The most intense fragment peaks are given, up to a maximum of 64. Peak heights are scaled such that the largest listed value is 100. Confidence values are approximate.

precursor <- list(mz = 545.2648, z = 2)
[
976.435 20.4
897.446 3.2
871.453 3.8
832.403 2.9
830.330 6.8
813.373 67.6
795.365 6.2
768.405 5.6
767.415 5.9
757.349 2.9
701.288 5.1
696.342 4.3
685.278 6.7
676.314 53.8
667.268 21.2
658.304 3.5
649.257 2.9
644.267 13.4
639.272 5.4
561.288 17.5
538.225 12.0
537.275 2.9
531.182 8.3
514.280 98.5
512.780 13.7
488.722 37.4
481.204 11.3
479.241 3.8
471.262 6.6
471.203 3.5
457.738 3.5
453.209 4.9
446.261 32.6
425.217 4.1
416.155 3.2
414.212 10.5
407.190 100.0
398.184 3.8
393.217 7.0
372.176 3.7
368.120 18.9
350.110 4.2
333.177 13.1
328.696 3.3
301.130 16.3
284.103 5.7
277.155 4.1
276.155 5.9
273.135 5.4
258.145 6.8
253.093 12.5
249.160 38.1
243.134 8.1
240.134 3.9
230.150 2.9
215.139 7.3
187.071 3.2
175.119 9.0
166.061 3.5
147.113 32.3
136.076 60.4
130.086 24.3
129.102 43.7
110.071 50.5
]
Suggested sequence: IYHDDLGEK
Conf.: 99%
Molecular formula: C48H72N12O17; Monoisotopic mass: 1088.5138 Da; Error: +1.1 ppm; Bond coverage: 8 of 8; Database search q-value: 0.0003; Observed mass: 1088.515 Da; Residues whose order the peaks leave open: none
Fragment assignments:
110.071: imm. H
129.102: y1-H2O
130.086: y1-NH3
136.076: imm. Y
147.113: y1
187.071: GE internal
249.160: a2
253.093: HD internal
258.145: y2-H2O
273.135: YH-CO internal
276.155: y2
277.155: b2
301.130: YH internal
333.177: y3
368.120: HDD internal
398.184: y7-H2O²⁺
407.190: y7²⁺
414.212: b3
416.155: YHD internal
446.261: y4
481.204: HDDL internal
488.722: y8²⁺
531.182: YHDD internal
561.288: y5
644.267: b5
658.304: y6-H2O
676.314: y6
757.349: b6
795.365: y7-H2O
813.373: y7
976.435: y8

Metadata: The peptides come from proteins digested with trypsin. How were the spectra acquired? On Orbitrap Exploris 480, using HCD.